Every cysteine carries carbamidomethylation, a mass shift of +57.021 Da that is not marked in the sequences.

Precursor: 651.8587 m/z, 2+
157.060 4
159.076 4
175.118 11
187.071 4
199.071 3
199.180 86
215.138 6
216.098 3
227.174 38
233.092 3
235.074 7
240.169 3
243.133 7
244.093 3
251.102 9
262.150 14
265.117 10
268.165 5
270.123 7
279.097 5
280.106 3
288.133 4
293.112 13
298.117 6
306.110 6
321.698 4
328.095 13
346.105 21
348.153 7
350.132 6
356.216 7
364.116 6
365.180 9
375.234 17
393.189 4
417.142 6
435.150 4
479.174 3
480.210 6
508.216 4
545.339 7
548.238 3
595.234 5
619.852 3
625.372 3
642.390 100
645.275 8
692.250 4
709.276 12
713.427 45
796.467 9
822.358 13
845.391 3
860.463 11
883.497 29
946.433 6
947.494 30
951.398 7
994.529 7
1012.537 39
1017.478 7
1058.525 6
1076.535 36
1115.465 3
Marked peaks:
  175.118 y1
  199.180 a2
  215.138 int IE-CO
  227.174 b2
  235.074 int SM[Oxidation]
  243.133 int IE
  262.150 y2
  268.165 int PGI
  306.110 int SM[Oxidation]A
  321.698 y6²⁺
  346.105 int ESM[Oxidation]-H2O
  356.216 b3
  364.116 int ESM[Oxidation]
  375.234 y3
  435.150 int ESM[Oxidation]A
  545.339 y5
  619.852 prec-CH4SO²⁺
  642.390 y6
  713.427 y7
  796.467 y8-CH4SO
  860.463 y8
  883.497 y9-CH4SO
  947.494 y9
  1012.537 y10-CH4SO
  1058.525 y10-H2O
  1076.535 y10
Proposed sequence: LIESM[Oxidation]APGIISR, 99%
Modifications: oxidation on M5
Molecular formula: C56H99N15O18S
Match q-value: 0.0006
Order not fixed by the main ion series: G8-I9

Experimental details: Protease used: trypsin. Data acquired on Q Exactive.